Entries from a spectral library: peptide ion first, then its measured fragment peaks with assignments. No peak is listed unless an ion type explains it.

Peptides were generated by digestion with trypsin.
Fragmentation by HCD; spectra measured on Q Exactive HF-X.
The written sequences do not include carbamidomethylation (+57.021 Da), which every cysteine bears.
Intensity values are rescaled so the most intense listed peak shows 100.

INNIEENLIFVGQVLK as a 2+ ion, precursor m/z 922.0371
-----
147.115:14 y1
200.142:23 a2
228.138:67 b2
229.097:20 int NN
260.200:15 y2
325.155:13 b3-NH3
342.182:100 b3
357.180:14 int NIE
359.270:11 y3
427.273:18 a4
455.268:17 b4
544.353:65 y5
643.423:25 y6
790.494:75 y7
903.580:44 y8
940.485:12 b8
1016.670:16 y9
1130.715:24 y10
1259.753:30 y11
1388.798:59 y12
1501.881:11 y13
-----
Chance of being right: 0.99